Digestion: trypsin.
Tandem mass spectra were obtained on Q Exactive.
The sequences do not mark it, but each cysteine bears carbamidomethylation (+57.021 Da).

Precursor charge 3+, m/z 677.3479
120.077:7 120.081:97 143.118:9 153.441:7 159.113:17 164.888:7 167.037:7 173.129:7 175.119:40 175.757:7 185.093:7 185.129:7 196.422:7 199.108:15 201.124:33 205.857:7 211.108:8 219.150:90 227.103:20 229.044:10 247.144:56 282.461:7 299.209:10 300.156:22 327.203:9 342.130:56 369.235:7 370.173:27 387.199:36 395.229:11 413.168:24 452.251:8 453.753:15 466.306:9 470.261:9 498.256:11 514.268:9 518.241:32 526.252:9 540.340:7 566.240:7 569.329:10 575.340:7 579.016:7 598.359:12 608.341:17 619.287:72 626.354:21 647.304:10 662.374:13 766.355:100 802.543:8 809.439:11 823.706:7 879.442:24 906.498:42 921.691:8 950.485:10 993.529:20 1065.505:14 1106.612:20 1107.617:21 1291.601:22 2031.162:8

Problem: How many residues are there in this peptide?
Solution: It contains 19 residues.

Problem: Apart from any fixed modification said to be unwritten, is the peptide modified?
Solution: None to report.

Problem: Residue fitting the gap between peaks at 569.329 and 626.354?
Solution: Here the gap is 57.025, a match for glycine (G) with its residue mass of 57.021.

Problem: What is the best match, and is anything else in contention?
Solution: EVALGVGIPEDAIFTMPDR
Posterior probability: 0.99

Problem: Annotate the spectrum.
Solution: y1 (175.12), y3 (387.20), y4 (518.24), y5 (619.29), y6 (766.36), y7 (879.44), y8 (950.49), y9 (1065.51), y11 (1291.60), b3 (300.16), b5 (470.26), b6 (569.33), b7 (626.35), y3-NH3 (370.17), b2-H2O (211.11), b4-H2O (395.23), b5-H2O (452.25), b7-H2O (608.34), a2 (201.12), a7 (598.36), int AL (185.13), int PE-CO (199.11), int PE (227.10), int LGVG (327.20), int PED (342.13), int PEDA (413.17), int PEDAI (526.25), immonium F (120.08)
Probable second peptide in the scan: FVLSPFSLDLSK (2+), giving b2 (247.14), y5 (575.34), y6 (662.37), y7 (809.44), y8 (906.50), y9 (993.53), y10 (1106.61)